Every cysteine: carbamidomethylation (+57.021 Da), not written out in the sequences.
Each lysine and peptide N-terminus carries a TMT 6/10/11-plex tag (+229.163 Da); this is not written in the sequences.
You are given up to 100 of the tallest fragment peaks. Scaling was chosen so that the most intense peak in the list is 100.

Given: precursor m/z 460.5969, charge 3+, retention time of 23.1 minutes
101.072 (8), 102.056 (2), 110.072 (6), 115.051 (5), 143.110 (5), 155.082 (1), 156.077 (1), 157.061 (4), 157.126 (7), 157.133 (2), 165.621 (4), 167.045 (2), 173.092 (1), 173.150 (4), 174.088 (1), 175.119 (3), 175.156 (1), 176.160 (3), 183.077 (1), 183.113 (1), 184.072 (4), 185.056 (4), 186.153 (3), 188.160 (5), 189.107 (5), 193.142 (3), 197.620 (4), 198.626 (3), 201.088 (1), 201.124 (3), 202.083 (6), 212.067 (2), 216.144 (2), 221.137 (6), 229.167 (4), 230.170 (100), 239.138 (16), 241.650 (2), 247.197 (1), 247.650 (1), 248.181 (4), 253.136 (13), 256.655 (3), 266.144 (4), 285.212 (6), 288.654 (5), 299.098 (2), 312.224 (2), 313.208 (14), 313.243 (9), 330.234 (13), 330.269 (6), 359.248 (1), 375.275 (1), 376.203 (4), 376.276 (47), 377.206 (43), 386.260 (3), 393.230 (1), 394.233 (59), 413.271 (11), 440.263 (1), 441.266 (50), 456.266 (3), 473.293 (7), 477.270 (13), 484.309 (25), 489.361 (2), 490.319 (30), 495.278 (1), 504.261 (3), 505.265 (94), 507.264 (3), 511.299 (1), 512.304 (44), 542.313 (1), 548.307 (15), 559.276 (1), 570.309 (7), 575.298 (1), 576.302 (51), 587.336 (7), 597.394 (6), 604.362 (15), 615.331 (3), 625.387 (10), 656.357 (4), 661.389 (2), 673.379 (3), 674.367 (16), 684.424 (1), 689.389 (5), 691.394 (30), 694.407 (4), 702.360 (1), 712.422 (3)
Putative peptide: M[+15.9949]QAISNNK, almost certain
Elemental formula: C52[13C]8H104N14[15N]2O18S; Precursor error: +3.2 ppm; Bonds covered: 7 of 7; Measured neutral mass: 1378.769 Da; Cleavage: one end was not made by the enzyme; Order taken from the database: none
Annotation: cleaved tag 230.170; b2 505.265; y5-NH3^2 394.233; b3 576.302; b2-CH4SO 441.266; y1 376.276; b3-CH4SO 512.304; b1 377.206; y4 691.394; y2 490.319; y4-NH3 674.367; y3 604.362; a3 548.307; a2 477.270; b4-CH4SO 625.387; Q immonium 101.072; y2-NH3 473.293; y3-NH3 587.336; int. SN 202.083; b4 689.389; int. SN-H2O 184.072; y4-H2O 673.379; int. IS 201.124; b5-CH4SO 712.422; a4 661.389; int. SN-CO 174.088; y1-NH3 359.248; b3-NH3 559.276; int. IS-H2O 183.113

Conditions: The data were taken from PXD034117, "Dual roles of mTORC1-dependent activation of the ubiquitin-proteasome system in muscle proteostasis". Sample source (organism): Mus musculus. The peptides result from digestion with trypsin. Instrument for these spectra: Q Exactive HF.